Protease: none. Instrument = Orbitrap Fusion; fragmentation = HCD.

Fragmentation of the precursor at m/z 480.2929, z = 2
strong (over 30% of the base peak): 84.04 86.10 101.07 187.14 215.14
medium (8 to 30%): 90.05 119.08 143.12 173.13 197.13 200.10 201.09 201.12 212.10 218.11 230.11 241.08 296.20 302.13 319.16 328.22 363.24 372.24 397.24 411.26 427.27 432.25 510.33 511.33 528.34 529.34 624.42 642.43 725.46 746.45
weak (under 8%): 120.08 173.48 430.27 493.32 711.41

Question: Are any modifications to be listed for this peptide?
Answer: The answer is no.

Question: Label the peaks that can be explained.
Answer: 187.14 = a2 | 215.14 = b2 | 86.10 = Imm-L/I | 84.04 = Imm-Q-NH3 | 101.07 = Imm-Q | 201.09 = y2-NH3 | 200.10 = y2-H2O | 218.11 = y2 | 90.05 = y1 | 230.11 = internal-TQ | 319.16 = y3 | 510.33 = b5-H2O | 197.13 = b2-H2O | 411.26 = b4-H2O | 302.13 = y3-NH3 | 201.12 = internal-TV | 173.13 = internal-TV-CO | 328.22 = b3 | 212.10 = internal-TQ-H2O | 528.34 = b5 | 432.25 = y4

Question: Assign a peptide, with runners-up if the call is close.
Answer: {"TLLTVLTQA": "confident, 99%"}

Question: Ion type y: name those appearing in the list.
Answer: y1, y2, y3 and y4.